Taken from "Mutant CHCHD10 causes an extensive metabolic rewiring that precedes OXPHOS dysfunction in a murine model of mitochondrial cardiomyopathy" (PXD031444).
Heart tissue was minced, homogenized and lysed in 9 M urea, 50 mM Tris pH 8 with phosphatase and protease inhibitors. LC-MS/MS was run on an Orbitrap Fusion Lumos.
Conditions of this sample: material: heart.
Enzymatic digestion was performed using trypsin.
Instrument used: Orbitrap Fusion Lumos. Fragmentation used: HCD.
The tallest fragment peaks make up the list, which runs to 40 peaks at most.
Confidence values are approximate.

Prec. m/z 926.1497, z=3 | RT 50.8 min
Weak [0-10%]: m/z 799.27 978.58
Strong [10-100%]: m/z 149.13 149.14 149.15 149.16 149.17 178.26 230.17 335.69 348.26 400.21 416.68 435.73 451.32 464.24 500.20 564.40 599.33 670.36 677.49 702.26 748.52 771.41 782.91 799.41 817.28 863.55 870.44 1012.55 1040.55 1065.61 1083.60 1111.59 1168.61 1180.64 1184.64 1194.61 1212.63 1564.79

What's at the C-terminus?
That is lysine (K).

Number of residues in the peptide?
Peptide length = 26 residues.

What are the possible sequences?
RAAAASAAEAGIATPGTEDSDDALLK[+304.2071]
How sure: 99%

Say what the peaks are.
ion	m/z
y_1 +K[+304.2071]	451.32
y_2 +L	564.40
y_3 +L	677.49
y_4 +A	748.52
y_5 +D	863.55
y_6 +D	978.58
y_7 +S	1065.61
y_8 +D	1180.64
y_12	1564.79
y_12++	782.91
b_7	599.33
b_8 +A	670.36
b_8++	335.69
b_9 +E	799.41
b_9++	400.21
b_10 +A	870.44
b_10++	435.73
b_11++ +G	464.24
b_12 +I	1040.55
b_13 +A	1111.59
b_14 +T	1212.63
b_14-H2O	1194.61
a_9	771.41
a_12	1012.55
a_13	1083.60
a_14	1184.64
int PGTED	500.20

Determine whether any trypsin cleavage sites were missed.
The count is 1, after R1.